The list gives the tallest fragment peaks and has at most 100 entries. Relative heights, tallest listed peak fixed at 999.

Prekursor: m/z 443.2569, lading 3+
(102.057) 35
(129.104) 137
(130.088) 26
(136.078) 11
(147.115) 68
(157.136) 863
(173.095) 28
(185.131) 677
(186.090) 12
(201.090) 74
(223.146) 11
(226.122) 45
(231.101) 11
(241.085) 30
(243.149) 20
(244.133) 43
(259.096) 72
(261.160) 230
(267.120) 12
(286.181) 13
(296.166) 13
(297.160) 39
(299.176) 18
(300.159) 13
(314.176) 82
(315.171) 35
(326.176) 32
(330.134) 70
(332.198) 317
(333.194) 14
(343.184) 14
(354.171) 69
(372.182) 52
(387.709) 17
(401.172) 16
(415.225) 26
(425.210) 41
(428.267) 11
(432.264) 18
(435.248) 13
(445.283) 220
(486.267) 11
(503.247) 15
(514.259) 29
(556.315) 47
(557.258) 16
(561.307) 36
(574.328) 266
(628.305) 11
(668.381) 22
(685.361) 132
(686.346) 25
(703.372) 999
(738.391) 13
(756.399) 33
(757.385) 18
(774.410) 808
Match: KPLSNQVEVTGR
Conf.: 0.60
Alternatives: KPLSQNVEVTGR (confidence 0.05)
Two adjacent residues could be the other way round.
Fragment annotation under the best match: 561.307 (y5) | 326.176 (b6-NH3 2+) | 415.225 (y4-NH3) | 668.381 (b6) | 432.264 (y4) | 333.194 (y3)

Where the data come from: Sample details: material: bacterial cells; medium: meat simulation medium; time: exponential growth phase. Proteins were cut into peptides with trypsin. MS instrument: Q Exactive HF-X | fragmentation: HCD.